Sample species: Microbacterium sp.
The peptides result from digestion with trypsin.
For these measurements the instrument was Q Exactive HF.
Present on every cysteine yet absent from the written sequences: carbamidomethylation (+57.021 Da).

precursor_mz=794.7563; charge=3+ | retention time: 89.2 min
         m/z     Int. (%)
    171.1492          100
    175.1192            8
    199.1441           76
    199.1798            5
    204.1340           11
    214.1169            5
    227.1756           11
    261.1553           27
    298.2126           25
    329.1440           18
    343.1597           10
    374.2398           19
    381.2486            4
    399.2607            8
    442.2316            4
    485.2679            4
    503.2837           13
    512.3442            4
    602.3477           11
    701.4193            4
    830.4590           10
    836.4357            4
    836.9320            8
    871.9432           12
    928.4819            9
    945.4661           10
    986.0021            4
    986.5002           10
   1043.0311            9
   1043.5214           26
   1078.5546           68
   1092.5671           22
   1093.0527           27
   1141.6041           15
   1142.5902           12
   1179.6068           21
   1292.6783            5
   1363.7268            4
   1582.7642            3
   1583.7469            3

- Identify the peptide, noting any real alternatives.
  VVVNDLAGTTRDPVDEVVELGGK
Est. probability: 0.99
Other contenders: none close

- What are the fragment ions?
  204.13 y(2)
261.16 y(3)
374.24 y(4)
503.28 y(5)
602.35 y(6)
701.42 y(7)
830.46 y(8)
1141.60 y(11)
836.44 y(16)²⁺
871.94 y(17)²⁺
928.48 y(18)²⁺
986.00 y(19)²⁺
1043.03 y(20)²⁺
1092.57 y(21)²⁺
199.14 b(2)
298.21 b(3)
485.27 y(5)-H2O
171.15 a(2)
214.12 VN internal
329.14 VND internal
343.16 NDL internal
442.23 VNDL internal
836.93 y(16)²⁺ 13C

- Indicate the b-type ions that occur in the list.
  b2 and b3.

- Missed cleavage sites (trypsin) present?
  missed=1; after R11.

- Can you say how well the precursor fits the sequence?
  The m/z calculates to 794.7552, so the error is +1.4 ppm.

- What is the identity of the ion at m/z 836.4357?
  The annotation at m/z 836.4357 is y(16)²⁺, which stands for the last 16 residues (GTTRDPVDEVVELGGK), charge 2+.